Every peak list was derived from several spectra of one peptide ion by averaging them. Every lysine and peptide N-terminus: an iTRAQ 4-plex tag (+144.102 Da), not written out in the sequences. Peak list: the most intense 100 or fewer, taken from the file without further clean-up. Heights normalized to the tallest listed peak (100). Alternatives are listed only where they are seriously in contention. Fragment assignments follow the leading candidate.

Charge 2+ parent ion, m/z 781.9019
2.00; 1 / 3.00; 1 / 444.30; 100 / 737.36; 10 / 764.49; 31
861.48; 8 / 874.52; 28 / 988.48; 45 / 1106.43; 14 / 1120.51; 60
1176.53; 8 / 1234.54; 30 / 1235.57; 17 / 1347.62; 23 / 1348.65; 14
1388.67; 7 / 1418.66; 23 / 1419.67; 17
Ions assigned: {"874.52": "y8", "988.48": "y9", "1234.54": "y11", "1347.62": "y12", "444.30": "b3", "861.48": "b7", "1176.53": "b10", "1388.67": "b12", "1235.57": "y11 isotope", "1348.65": "y12 isotope"}
Sequence: ALDMNTAEDAIVR, 99%
Molecular formula: C62[13C]3H111N18[15N]O23S; Calculated monoisotopic mass: 1561.7892 Da; Bond coverage: 8 of 12; Taxon: Arabidopsis thaliana

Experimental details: The sample was prepared from Arabidopsis thaliana. Frag. method: CID. Fragment tolerance: 0.5 m/z.